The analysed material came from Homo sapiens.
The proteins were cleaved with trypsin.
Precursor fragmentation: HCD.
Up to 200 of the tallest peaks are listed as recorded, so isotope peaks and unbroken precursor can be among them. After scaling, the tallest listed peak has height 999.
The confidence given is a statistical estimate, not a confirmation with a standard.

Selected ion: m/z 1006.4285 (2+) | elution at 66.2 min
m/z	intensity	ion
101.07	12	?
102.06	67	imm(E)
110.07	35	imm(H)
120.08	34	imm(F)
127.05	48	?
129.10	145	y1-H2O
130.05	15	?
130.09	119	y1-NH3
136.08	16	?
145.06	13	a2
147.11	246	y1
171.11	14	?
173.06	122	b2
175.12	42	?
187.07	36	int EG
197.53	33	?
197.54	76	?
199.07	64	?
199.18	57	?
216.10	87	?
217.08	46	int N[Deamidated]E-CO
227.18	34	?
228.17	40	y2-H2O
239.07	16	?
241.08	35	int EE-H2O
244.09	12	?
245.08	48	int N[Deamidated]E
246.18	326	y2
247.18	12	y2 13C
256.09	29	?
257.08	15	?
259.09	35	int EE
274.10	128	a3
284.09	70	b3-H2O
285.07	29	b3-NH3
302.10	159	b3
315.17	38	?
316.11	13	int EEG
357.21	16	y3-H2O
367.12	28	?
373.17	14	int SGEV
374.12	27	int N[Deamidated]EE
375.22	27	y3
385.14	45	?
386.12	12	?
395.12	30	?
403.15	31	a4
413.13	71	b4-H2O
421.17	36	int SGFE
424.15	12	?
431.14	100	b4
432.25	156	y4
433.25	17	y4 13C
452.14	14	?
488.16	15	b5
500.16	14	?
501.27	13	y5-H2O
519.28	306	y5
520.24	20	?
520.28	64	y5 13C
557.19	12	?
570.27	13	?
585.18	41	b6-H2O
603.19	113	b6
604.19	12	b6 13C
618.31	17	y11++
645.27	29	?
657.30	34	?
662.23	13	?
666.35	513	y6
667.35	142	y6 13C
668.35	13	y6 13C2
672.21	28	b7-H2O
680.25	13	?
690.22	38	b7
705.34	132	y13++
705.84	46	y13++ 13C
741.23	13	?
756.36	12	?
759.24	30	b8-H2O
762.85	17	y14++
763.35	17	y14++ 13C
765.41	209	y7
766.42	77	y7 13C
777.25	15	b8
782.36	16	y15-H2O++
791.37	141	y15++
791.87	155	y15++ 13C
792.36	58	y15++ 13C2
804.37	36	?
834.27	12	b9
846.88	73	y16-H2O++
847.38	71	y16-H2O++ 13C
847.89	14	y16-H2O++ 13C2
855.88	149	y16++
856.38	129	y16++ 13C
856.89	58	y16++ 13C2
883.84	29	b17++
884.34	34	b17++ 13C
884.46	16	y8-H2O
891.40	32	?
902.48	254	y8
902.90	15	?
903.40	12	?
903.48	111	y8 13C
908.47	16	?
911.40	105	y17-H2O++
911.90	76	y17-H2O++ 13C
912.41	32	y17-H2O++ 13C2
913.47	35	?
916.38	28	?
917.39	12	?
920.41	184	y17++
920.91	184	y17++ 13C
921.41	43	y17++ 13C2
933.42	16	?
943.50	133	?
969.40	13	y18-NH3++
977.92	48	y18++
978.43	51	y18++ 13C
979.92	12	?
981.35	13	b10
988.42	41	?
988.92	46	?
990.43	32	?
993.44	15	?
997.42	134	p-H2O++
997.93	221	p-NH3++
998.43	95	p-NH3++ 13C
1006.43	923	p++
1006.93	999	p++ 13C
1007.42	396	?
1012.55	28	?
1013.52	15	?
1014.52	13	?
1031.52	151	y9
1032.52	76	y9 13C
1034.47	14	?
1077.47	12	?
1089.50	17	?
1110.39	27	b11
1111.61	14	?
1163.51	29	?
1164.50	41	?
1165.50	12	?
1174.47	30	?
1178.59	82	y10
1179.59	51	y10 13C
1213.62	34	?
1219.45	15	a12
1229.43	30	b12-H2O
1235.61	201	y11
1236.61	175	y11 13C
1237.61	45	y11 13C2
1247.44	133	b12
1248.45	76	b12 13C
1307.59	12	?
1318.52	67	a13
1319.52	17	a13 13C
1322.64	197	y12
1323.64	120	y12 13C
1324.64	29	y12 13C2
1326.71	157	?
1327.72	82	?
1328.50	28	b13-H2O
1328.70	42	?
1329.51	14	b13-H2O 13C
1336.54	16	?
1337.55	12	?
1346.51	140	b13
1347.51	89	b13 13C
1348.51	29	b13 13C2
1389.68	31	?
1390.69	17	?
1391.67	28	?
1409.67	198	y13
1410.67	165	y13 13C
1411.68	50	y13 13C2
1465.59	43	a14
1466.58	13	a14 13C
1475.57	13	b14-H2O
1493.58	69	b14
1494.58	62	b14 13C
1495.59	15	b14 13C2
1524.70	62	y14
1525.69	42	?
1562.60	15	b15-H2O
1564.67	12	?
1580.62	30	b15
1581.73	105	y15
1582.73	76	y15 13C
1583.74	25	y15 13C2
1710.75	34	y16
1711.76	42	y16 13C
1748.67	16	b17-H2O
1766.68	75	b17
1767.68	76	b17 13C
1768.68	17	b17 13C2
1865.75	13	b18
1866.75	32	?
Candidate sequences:
#1 GN[Deamidated]EEGDSSGFEHVFSGEVK (prob. 0.99)
Modified residues: deamidation on N2
Elemental formula: C85H122N22O35
Calculated mass: 2010.8443 Da
Explained intensity: 82%
Bonds covered: 18 of 18
Species: Homo sapiens
Precursor neutral mass: 2010.842 Da
Order taken from the database: none